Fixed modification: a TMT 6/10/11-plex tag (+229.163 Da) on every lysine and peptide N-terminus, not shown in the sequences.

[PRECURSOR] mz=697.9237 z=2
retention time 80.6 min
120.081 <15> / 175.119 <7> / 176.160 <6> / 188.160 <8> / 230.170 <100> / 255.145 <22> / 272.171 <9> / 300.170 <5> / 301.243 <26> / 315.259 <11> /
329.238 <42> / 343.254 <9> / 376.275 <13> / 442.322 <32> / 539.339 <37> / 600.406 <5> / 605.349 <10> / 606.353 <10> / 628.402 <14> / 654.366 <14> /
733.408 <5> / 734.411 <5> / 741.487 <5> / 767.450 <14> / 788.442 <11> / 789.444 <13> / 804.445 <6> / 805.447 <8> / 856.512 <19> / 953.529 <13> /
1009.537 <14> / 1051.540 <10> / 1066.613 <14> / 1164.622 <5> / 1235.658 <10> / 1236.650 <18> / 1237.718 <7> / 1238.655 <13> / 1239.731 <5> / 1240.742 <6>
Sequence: VLWLDYK - 99%
Mods: only the fixed ones; Molecular formula: C63[13C]8H109N11[15N]2O15; Calculated monoisotopic mass: 1393.8375 Da; Matched intensity: 59%; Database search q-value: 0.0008; Source protein: Pyruvate kinase (PKM, A0A3Q2I196); Location: 222-228
Annotation: 376.275 -> y1 | 539.339 -> y2 | 654.366 -> y3 | 767.450 -> y4 | 953.529 -> y5 | 1066.613 -> y6 | 329.238 -> b1 | 442.322 -> b2 | 628.402 -> b3 | 741.487 -> b4 | 856.512 -> b5 | 301.243 -> a1 | 600.406 -> a3 | 300.170 -> internal LW | 230.170 -> whole tag
Probably mixed in: LFDQAFGLPR/2 at m/z 696.89, with 175.119 -> y1 | 272.171 -> y2 | 605.349 -> b3 | 733.408 -> b4 | 788.442 -> y7 | 804.445 -> b5

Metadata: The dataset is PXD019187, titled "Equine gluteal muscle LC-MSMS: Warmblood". The origin of the sample is Equus caballus. Experimental condition: strain: Warmblood; material: gluteus medius muscle; mixed groups: myofibrillar myopathy and control horses in one TMT10 set; extract: RIPA buffer protein extract, tryptic peptides. Cleavage enzyme: trypsin. Recorded on Q Exactive HF.